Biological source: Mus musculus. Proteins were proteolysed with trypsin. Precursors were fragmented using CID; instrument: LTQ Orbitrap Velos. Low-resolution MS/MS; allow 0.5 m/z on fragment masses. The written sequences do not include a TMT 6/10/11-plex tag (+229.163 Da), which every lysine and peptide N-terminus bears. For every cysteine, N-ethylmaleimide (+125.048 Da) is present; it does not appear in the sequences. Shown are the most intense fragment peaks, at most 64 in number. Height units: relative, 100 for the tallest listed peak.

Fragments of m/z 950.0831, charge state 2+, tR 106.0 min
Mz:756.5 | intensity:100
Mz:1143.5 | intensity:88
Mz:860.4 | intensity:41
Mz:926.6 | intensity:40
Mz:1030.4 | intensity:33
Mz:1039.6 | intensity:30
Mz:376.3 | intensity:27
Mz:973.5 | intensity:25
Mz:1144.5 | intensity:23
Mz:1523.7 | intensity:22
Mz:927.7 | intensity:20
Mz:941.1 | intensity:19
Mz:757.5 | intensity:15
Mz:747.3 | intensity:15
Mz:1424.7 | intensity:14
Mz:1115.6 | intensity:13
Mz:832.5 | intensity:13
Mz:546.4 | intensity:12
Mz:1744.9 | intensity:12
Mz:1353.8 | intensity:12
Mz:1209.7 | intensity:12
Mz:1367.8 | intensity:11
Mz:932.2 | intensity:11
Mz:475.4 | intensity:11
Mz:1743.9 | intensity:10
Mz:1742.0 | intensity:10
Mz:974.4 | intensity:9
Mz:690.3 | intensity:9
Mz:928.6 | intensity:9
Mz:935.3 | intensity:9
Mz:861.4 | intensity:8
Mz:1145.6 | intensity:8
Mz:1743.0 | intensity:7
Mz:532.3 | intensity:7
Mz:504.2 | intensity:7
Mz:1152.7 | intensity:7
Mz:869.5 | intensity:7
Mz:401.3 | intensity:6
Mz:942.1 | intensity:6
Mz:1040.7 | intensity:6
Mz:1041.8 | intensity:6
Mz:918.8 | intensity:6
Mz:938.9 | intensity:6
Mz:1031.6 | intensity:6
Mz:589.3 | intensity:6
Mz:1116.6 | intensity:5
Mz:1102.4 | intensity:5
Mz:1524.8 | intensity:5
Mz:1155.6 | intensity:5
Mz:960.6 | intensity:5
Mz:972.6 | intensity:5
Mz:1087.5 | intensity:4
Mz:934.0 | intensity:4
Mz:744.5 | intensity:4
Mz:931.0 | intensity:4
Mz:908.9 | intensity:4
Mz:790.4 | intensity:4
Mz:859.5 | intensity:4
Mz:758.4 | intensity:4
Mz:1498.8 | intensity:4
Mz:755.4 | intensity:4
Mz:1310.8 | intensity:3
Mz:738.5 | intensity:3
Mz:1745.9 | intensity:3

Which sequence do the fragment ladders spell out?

The precursor's neutral mass is 1898.152 Da, given m/z 950.0831 and charge 2+.

y ions, from the C-terminus, starting at water plus a proton (19.018):
y1 376.3: +357.3 = K(+229.16)
y2 475.4: +99.1 = V
y3 546.4: +71.0 = A
y5 756.5: +210.1 = tentatively L/I + P, order unknown
y6 869.5: +113.0 = L/I
y7 926.6: +57.1 = G
y8 1039.6: +113.0 = L/I
y9 1152.7: +113.1 = L/I
y10 1209.7: +57.0 = G
y11 1310.8: +101.1 = T
y12 1367.8: +57.0 = G
y13 1498.8: +131.0 = M
From the last y ion to the whole peptide (MH+): 400.4 = tentatively G + N, after taking off the terminal +229.16, order unknown

With a proton (1.007) as the starting point, the b ladder from the N-terminus reads:
b2 401.3: +400.3 = tentatively G + N, after taking off the terminal +229.16, order unknown
b3 532.3: +131.0 = M
b4 589.3: +57.0 = G
b5 690.3: +101.0 = T
b6 747.3: +57.0 = G
b7 860.4: +113.1 = L/I
b8 973.5: +113.1 = L/I
b9 1030.4: +56.9 = G
b10 1143.5: +113.1 = L/I
b12 1353.8: +210.3 = tentatively L/I + P, order unknown
b13 1424.7: +70.9 = A
b14 1523.7: +99.0 = V
From the end of the b ladder to the whole peptide (MH+, less water): 357.4 = K(+229.16)

These singly charged ions give only part of the sequence: [400.3 Da]MGTGLLGL[210.3 Da]AVK. L = Leu or Ile.

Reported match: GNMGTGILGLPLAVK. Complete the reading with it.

(+229.16)-GN accounts for the 400.3 gap (calc. 400.227).
PL accounts for the 210.3 gap (calc. 210.137).
Its calculated mass is 1898.143 Da, and the precursor gives 1898.152.

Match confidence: 99%
Ions assigned: y5 756.5 | b10 1143.5 | b7 860.4 | y7 926.6 | b9 1030.4 | y8 1039.6 | y1 376.3 | b8 973.5 | b10 isotope 1144.5 | b14 1523.7 | y7 isotope 927.7 | p-H2O++ 941.1 | y5 isotope 757.5 | b6 747.3 | b13 1424.7 | a10 1115.6 | a7 832.5 | y3 546.4 | b12 1353.8 | y10 1209.7 | y12 1367.8 | y2 475.4 | b8 isotope 974.4 | b5 690.3 | b7 isotope 861.4 | b3 532.3 | a3 504.2 | y9 1152.7 | y6 869.5 | b2 401.3 | y8 isotope 1040.7 | b9 isotope 1031.6 | b4 589.3 | b14 isotope 1524.8 | y13 1498.8 | y11 1310.8 | y5-H2O 738.5